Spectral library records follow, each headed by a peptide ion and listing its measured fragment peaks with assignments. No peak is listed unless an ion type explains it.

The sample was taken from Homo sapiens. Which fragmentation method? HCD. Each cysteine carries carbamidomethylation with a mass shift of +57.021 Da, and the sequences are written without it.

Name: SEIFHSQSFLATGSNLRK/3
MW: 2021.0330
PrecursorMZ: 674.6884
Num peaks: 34
110.0719 51 immonium H
120.0813 52 immonium F
129.1024 10 y1-H2O
189.0873 13 a2
217.0822 32 b2
257.1403 49 internal-FH-CO
285.1351 100 internal-FH
330.1666 12 b3
337.7036 6 y6++
372.1649 5 internal-FHS
388.2243 25 y7++
414.7396 4 y8-H2O++
423.7445 17 y8++
523.2432 12 b9-H2O++
614.3013 11 b5
617.3727 15 y5
665.8292 20 b12-H2O++
669.0171 10 parent-NH3+++
704.8754 10 y13++
773.4105 12 y14++
773.9123 19 y14++ M+1
775.4445 78 y7
828.4732 4 y8-H2O
846.4815 77 y8
898.4094 17 b8-H2O
903.4824 5 y16++
916.4162 27 b8
959.5628 13 y9
1045.4764 22 b9-H2O
1046.4834 23 b9-H2O M+1
1063.4828 26 b9
1176.5684 14 b10
1193.6677 4 y11
1247.5972 9 b11
Confidence in the match: 0.99